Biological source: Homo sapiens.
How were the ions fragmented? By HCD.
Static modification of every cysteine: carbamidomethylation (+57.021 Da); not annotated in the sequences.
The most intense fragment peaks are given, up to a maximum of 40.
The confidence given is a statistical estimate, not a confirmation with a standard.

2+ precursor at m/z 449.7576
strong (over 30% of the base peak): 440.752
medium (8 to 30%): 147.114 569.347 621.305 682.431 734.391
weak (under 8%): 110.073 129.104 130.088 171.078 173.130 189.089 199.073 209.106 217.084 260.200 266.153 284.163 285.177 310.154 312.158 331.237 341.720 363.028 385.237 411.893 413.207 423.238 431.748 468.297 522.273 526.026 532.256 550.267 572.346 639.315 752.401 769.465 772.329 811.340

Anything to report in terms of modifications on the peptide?
No.

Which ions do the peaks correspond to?
147.114 y1 +K; 260.200 y2 +L; 331.237 y3 +A; 468.297 y4 +H; 569.347 y5 +T; 285.177 y5^2; 682.431 y6 +I; 341.720 y6^2; 769.465 y7 +S; 385.237 y7^2; 217.084 b2 +ES; 639.315 b6; 752.401 b7 +L; 129.104 y1-H2O; 130.088 y1-NH3; 199.073 b2-H2O; 312.158 b3-H2O; 413.207 b4-H2O; 550.267 b5-H2O; 621.305 b6-H2O; 734.391 b7-H2O; 189.089 a2; 440.752 prec-H2O^2; 209.106 int. HA; 310.154 int. THA; 423.238 int. ITHA; 110.073 imm H

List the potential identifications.
ESITHALK
Probability correct: 99%

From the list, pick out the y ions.
y1, y2, y3, y4, y5, y6 and y7.

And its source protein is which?
Adenylyl cyclase-associated protein 1 (CAP1, Q01518), residues 265 to 272.

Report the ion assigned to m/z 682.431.
m/z 682.431 = y6; the last 6 residues (ITHALK), charge 1+.